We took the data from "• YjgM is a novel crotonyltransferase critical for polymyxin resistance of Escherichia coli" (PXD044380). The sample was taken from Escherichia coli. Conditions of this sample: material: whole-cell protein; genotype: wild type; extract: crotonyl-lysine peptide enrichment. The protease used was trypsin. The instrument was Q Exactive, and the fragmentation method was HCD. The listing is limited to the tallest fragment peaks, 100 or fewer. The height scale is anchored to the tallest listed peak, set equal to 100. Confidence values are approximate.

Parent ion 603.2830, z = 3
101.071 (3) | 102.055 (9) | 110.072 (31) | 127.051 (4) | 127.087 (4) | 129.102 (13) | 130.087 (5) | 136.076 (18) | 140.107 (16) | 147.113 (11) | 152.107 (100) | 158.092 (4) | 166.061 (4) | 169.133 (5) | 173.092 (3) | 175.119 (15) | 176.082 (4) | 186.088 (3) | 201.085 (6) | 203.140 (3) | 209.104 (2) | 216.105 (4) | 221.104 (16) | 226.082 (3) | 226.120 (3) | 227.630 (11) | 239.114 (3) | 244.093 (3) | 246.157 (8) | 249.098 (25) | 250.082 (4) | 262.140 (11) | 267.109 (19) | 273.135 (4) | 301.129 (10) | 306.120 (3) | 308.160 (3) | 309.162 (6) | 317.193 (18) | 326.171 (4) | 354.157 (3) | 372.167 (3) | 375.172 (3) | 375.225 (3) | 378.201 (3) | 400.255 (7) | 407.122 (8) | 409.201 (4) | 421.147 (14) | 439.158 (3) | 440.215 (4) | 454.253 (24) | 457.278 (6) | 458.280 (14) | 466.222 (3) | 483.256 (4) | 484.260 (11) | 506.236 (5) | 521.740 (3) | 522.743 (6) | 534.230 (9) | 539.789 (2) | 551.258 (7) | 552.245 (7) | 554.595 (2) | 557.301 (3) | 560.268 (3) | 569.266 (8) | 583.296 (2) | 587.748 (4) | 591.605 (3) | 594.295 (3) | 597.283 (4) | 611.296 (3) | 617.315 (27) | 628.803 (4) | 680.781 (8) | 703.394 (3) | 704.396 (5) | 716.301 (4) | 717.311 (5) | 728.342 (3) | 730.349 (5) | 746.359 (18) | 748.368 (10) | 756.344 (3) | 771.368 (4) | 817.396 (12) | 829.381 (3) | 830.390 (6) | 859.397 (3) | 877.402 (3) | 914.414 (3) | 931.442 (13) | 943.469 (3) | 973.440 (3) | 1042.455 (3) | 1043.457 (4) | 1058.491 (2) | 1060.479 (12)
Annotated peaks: a1+ = 102.055, imm. H = 110.072, imm. Y = 136.076, y1-NH3+ = 158.092, internal AE-CO = 173.092, y1+ = 175.119, internal NA = 186.088, internal AE = 201.085, internal HA = 209.104, internal EN-H2O = 226.082, y4++ = 227.630, a2+ = 239.114, internal EN = 244.093, y2+ = 246.157, b2-H2O+ = 249.098, b2+ = 267.109, internal YH-CO = 273.135, internal YH = 301.129, b3-H2O+ = 306.120, internal K[Crotonyl]E-H2O = 308.160, y5++ = 309.162, y3+ = 317.193, internal K[Crotonyl]E = 326.171, internal YHA = 372.167, y7++ = 409.201, b4-H2O+ = 421.147, b4+ = 439.158, internal K[Crotonyl]EN = 440.215, y4+ = 454.253, y8++ = 466.222, y9-H2O++ = 521.740, b9-H2O++ = 522.743, b5-H2O+ = 534.230, b5+ = 552.245, y14+++ = 560.268, b10-NH3++ = 587.748, prec-H2O+++ = 597.283, y5+ = 617.315, y10++ = 628.803, y6-H2O+ = 728.342, b6-H2O+ = 730.349, y6+ = 746.359, b6+ = 748.368, y13++ = 771.368, y7+ = 817.396, b7-H2O+ = 859.397, b7+ = 877.402, y8-NH3+ = 914.414, y8+ = 931.442, b8-H2O+ = 973.440, y9-NH3+ = 1043.457, y9+ = 1060.479
Candidates: {"EHGDLK[Crotonyl]ENAEYHAAR": 0.99}
Elemental formula: C77H114N24O27
Monoisotopic mass: 1806.8285 Da
Protein: Transcription elongation factor GreA (greA, P0A6W7)
Organism: Escherichia coli
Measured neutral mass: 1806.827 Da